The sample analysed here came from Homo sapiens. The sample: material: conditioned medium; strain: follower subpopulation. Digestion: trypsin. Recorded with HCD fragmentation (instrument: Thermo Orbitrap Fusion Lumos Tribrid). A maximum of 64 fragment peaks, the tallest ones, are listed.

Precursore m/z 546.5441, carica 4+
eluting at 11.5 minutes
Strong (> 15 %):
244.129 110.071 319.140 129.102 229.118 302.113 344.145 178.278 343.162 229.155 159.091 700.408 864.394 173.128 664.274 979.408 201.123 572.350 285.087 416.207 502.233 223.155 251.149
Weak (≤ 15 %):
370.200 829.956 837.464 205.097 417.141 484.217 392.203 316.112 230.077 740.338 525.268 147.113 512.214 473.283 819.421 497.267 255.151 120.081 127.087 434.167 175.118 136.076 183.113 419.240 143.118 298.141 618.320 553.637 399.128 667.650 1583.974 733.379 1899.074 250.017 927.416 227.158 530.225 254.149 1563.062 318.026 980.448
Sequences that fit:
* HIHHPPEASVQIHQVAQVR	strong
Mods: none
Chemical formula: C96H151N33O26
Error: -1.6 ppm
Protein: Latent-transforming growth factor beta-binding protein 2 (LTBP2, Q14767)
Taxon: Homo sapiens
Neutral mass: 2182.147 Da
Stretches of unproven order: H1-I2, P5-I12, A16-V18
Assigned peaks:
| m/z | ion |
|---|---|
| 110.071 | immonium H |
| 175.118 | y1 |
| 223.155 | a2 |
| 251.149 | b2 |
| 298.141 | internal-PEA |
| 370.200 | b3-H2O |
| 419.240 | y7++ |
| 473.283 | y4 |
| 525.268 | b4 |
| 553.637 | y15+++ |
| 572.350 | y5 |
| 700.408 | y6 |
| 733.379 | b13-H2O++ |
| 829.956 | y15++ |
| 837.464 | y7 |